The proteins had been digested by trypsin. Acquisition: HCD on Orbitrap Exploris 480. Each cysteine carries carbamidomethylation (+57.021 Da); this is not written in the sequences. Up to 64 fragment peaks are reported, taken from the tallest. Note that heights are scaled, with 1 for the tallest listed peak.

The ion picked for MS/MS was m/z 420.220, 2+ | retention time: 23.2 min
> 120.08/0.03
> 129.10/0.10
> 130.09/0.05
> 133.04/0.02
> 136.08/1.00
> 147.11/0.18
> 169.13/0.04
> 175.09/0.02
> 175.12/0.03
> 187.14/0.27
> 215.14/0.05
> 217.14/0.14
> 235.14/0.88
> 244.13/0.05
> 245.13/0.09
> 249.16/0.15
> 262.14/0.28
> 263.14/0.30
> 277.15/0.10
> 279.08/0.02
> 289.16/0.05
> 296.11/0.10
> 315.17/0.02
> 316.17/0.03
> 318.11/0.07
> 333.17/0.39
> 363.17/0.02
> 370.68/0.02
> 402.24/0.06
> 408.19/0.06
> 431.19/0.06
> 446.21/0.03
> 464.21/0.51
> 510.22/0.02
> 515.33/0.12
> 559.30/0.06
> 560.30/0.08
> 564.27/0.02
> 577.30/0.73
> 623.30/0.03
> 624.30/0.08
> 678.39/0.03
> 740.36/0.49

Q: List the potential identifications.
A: {"VYLMEGK": 0.98}

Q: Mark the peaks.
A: {"129.10": "y1-18", "130.09": "y1-17", "136.08": "Imm-Y", "147.11": "y1", "217.14": "internal LM-28", "235.14": "a2", "245.13": "internal LM", "249.16": "internal YL-28", "263.14": "b2", "277.15": "internal YL", "315.17": "y3-18", "318.11": "internal MEG", "333.17": "y3", "370.68": "y6^2+", "408.19": "internal YLM", "431.19": "internal LMEG", "446.21": "y4-18", "464.21": "y4", "577.30": "y5", "740.36": "y6"}

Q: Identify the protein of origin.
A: Rab-3-interacting molecule unc-10 (unc-10, Q22366), residues 1458 to 1464.